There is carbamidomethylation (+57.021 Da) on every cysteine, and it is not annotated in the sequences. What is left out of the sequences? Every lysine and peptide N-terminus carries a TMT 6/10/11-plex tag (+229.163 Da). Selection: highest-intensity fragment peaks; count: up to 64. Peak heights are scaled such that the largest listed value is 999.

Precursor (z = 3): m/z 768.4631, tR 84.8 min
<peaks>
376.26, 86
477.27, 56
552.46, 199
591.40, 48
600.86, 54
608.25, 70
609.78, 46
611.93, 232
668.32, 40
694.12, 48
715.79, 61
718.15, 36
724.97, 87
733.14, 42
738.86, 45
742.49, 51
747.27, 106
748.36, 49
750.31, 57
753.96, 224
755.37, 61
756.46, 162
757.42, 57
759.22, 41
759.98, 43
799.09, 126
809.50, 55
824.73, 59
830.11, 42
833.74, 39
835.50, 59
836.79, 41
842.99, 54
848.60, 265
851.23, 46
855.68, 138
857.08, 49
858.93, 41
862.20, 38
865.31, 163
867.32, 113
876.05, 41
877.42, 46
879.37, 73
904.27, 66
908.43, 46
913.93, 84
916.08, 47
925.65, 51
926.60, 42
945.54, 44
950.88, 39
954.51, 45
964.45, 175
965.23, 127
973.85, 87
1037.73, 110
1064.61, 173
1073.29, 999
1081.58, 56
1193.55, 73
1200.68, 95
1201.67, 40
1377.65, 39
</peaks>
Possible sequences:
1) KVSQALDILTYTNK with a sodium ion in place of a proton (+21.982 Da); the site is not settled (90%)
From protein: Large ribosomal subunit protein uL22 (rplV, P61177)
Taxon: Escherichia coli
Marked peaks: y1 376.26 | y3 591.40 | y8^2 609.78 | b7^2 611.93 | b9^2 724.97 | b3-17 756.46 | b3-17 M+1 757.42 | y12^2 809.50 | y5 855.68 | b11^2 857.08 | y13^2 858.93 | b5-18 954.51 | b13^2 964.45 | y7-17 1064.61 | y7 1081.58 | y8-18 1200.68 | y8-18 M+1 1201.67

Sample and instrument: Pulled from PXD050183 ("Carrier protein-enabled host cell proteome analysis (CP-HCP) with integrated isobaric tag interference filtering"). Sample origin: Escherichia coli. Peptides were produced with trypsin as the protease. For these measurements the instrument was Orbitrap Fusion and fragmentation was done by CID. MS2 resolution: low (0.5 m/z tolerance).